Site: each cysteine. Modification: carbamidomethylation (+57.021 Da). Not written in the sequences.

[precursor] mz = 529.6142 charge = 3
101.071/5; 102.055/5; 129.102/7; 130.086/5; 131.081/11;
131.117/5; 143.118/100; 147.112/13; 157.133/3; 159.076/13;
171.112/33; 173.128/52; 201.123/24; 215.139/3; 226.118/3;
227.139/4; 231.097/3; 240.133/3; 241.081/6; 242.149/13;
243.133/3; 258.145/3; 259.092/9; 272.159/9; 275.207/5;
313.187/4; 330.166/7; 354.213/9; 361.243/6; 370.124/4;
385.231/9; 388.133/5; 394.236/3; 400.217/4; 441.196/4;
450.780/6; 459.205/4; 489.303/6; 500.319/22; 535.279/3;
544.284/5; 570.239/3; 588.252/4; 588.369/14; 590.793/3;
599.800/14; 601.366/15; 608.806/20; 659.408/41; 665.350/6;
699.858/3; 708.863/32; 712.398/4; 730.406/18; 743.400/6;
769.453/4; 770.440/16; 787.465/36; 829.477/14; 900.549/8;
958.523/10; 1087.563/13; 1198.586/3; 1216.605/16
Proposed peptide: AVSIEEEVETPQKK (0.99)
Elemental formula: C68H115N17O26
Monoisotopic mass: 1585.8199 Da
Matched intensity: 70%
Bond coverage: 11 of 13
Neutral mass: 1585.821 Da
Residues whose order the peaks leave open: A1-V2, P11-Q12
Explained peaks: 147.112 is y1 | 275.207 is y2 | 500.319 is y4 | 601.366 is y5 | 730.406 is y6 | 829.477 is y7 | 958.523 is y8 | 1087.563 is y9 | 544.284 is y9++ | 1216.605 is y10 | 608.806 is y10++ | 665.350 is y11++ | 708.863 is y12++ | 171.112 is b2 | 258.145 is b3 | 129.102 is y1-H2O | 130.086 is y1-NH3 | 242.149 is y4-NH3++ | 712.398 is y6-H2O | 535.279 is y9-H2O++ | 1198.586 is y10-H2O | 599.800 is y10-H2O++ | 699.858 is y12-H2O++ | 240.133 is b3-H2O | 143.118 is a2 | 173.128 is internal SI-CO | 201.123 is internal SI | 215.139 is internal IE-CO | 226.118 is internal PQ | 231.097 is internal ET | 241.081 is internal EE-H2O | 243.133 is internal IE | 259.092 is internal EE | 330.166 is internal SIE | 354.213 is internal PQK | 370.124 is internal EEE-H2O | 388.133 is internal EEE | 459.205 is internal SIEE | 101.071 is Imm-Q | 102.055 is Imm-E
Likely also present: SAIQAVQTIK, charge 2, m/z 529.81; its peaks: 159.076 is b2 | 272.159 is b3 | 361.243 is y3 | 400.217 is b4 | 489.303 is y4 | 588.369 is y5 | 659.408 is y6 | 787.465 is y7 | 900.549 is y8

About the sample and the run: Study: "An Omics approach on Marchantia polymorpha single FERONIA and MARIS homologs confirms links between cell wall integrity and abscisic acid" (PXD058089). Species sampled: Marchantia polymorpha. Enzyme: trypsin. MS/MS on Q Exactive Plus, fragmentation by HCD.